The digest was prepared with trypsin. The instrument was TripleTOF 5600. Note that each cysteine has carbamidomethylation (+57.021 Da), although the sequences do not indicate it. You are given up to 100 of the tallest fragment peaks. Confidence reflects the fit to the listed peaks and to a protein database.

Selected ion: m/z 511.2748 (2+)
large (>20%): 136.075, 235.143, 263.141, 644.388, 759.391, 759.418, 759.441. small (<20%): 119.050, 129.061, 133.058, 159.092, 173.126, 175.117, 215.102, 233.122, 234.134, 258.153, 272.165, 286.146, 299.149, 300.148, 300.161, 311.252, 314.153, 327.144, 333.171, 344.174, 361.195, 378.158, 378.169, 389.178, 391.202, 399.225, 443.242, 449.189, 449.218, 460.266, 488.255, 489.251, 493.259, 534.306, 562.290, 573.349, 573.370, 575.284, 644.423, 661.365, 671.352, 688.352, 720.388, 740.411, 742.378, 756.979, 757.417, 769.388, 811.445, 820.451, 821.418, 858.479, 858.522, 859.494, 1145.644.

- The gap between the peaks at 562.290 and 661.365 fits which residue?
  Gap: 99.075 | Match: valine (V) | Residue mass: 99.068

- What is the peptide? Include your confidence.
  YVDAIVWR
P(correct): 99%

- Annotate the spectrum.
  m/z 136.075: Imm-Y
m/z 159.092: Imm-W
m/z 175.117: y1
m/z 215.102: internal VD
m/z 235.143: a2
m/z 263.141: b2
m/z 344.174: y2-17
m/z 361.195: y2
m/z 378.169: b3
m/z 399.225: internal VDAI
m/z 443.242: y3-17
m/z 460.266: y3
m/z 562.290: b5
m/z 573.349: y4
m/z 644.388: y5
m/z 661.365: b6
m/z 742.378: y6-17
m/z 759.418: y6
m/z 858.479: y7

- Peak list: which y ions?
  y1, y2, y3, y4, y5, y6 and y7.

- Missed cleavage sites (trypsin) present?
  No.

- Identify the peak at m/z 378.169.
  Peak m/z 378.169 -> b3: the first 3 residues (YVD), charge 1+.

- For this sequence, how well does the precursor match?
  Against the calculated m/z of 511.2769, the error is -4.1 ppm.